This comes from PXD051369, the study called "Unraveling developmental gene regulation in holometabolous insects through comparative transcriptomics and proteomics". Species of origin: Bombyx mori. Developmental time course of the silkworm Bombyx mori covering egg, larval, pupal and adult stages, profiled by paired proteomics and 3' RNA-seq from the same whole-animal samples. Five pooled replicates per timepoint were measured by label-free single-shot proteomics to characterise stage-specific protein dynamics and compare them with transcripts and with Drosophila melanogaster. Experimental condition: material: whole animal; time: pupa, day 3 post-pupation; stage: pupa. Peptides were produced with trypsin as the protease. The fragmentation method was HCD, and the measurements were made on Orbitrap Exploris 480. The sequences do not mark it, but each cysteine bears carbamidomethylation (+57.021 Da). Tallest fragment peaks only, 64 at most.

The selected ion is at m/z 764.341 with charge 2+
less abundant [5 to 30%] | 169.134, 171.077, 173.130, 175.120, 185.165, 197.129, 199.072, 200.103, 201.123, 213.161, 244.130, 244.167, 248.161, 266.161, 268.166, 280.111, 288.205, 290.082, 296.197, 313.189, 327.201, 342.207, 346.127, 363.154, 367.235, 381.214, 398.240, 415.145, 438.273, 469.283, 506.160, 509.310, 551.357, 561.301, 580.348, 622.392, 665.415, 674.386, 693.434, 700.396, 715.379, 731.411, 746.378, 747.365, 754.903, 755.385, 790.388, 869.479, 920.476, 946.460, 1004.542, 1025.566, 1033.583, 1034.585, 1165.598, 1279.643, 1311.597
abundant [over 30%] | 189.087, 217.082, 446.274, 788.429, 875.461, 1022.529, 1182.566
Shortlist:
* SEECFSGGLDGTIR (99%)
Cleavages seen: 11 of 13
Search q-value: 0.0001
Measured neutral mass: 1526.667 Da
Order not shown by the fragments: S1-E2, G11-T12
Peaks accounted for: 175.120 y1, 189.087 a2, 199.072 b2-H2O, 217.082 b2, 288.205 y2, 290.082 int. EC, 346.127 b3, 446.274 y4, 506.160 b4, 561.301 y5, 674.386 y6, 731.411 y7, 788.429 y8, 875.461 y9, 1022.529 y10, 1182.566 y11, 1311.597 y12